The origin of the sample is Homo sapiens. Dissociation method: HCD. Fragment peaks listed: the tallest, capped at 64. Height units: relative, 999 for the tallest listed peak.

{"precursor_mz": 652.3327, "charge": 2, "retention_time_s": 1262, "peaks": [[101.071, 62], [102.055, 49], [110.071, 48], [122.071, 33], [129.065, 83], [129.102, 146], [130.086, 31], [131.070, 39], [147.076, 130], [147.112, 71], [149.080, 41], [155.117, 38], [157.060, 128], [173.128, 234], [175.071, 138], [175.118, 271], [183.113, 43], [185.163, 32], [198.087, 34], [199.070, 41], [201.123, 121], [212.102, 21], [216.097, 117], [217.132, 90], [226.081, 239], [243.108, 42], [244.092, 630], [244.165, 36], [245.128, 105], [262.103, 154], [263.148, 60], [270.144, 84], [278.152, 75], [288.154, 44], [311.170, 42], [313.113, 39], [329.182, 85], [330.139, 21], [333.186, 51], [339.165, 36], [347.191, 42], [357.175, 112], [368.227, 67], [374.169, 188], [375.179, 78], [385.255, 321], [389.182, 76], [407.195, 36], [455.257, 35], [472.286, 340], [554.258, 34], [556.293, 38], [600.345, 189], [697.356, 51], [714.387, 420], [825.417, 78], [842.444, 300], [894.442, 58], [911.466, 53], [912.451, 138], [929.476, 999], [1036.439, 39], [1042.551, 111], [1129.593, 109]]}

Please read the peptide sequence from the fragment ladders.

Precursor m/z = 652.3327, charge = 2+, neutral mass = 1302.651 Da.

Start at 19.018 (water plus a proton) and follow the y series from the C-terminus:
y1 175.118: +156.100 = R
y3 385.255: +210.137 = possibly L/I + P
y4 472.286: +87.031 = S
y5 600.345: +128.059 = Q
y6 714.387: +114.042 = N
y7 842.444: +128.057 = Q
y8 929.476: +87.032 = S
y9 1042.551: +113.075 = L/I
y10 1129.593: +87.042 = S
Remainder from the last y ion to MH+: 174.07 = tentatively S + S

b series from the N-terminal end, starting value H+ (1.007):
b2 175.071: +174.064 = tentatively S + S
b3 262.103: +87.032 = S

That gives (174.064 Da)SLSQNQS(210.137 Da)R; these steps do not settle the rest. Read L as L or I.

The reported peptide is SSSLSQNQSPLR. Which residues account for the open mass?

The gap of 174.064 is SS, calculated 174.064.
The gap of 210.137 is PL, calculated 210.137.
The peptide's calculated mass is 1302.653 Da.

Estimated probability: 99%
Assignments: 101.071: immonium Q, 147.076: a2, 157.060: b2-18, 173.128: SL-28 internal, 175.071: b2, 175.118: y1, 183.113: SL-18 internal, 198.087: SQ-18 internal, 201.123: SL internal, 216.097: SQ internal, 243.108: QN internal, 244.092: b3-18, 262.103: b3, 270.144: SSL-18 internal, 288.154: SSL internal, 311.170: LSQ-18 internal, 329.182: LSQ internal, 330.139: SQN internal, 357.175: b4-18, 368.227: y3-17, 385.255: y3, 455.257: y4-17, 472.286: y4, 556.293: y10-18^2, 600.345: y5, 697.356: y6-17, 714.387: y6, 825.417: y7-17, 842.444: y7, 911.466: y8-18, 912.451: y8-17, 929.476: y8, 1042.551: y9, 1129.593: y10